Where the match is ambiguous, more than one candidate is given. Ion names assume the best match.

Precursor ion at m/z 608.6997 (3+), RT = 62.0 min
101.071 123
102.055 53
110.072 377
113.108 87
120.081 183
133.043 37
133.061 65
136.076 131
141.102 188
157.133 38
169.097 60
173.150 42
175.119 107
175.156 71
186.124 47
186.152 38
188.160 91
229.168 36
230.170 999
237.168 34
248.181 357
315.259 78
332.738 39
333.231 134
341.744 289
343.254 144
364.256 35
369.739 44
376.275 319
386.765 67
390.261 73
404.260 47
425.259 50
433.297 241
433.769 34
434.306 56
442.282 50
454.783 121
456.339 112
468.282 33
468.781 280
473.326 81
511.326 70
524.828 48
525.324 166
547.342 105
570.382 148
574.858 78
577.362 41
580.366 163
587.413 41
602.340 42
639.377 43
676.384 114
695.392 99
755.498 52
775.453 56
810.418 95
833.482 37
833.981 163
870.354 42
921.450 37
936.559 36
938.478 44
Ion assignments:
- 376.28: y1
- 547.34: y3
- 676.38: y4
- 775.45: y5
- 404.26: b3²⁺
- 936.56: b4
- 468.78: b4²⁺
- 525.32: b5²⁺
- 574.86: b6²⁺
- 639.38: b7²⁺
- 102.06: imm E
- 136.08: imm Y
- 230.17: tag ion
Plausible peptides:
1. (+229.16)-K(+229.16)GYELVEGNK(+229.16)	98%
Modified residues: a TMT 6/10/11-plex tag on the N-terminus, a TMT 6/10/11-plex tag on K1 and a TMT 6/10/11-plex tag on K10; Theoretical neutral mass: 1823.0761 Da; Precursor error: +0.6 ppm; Explained intensity: 34%; Backbone bonds with an ion: 6 of 9; Protein match: Complement C1r subcomponent (C1R, A0A3Q1MGP1); Neutral mass: 1823.077 Da; Order taken from the database: K1-Y3, G8-N9

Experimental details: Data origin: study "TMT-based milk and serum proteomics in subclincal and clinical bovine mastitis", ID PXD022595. Origin (species): Bos taurus. The sample: material: serum. Peptides were generated by digestion with trypsin. For these measurements the instrument was Q Exactive.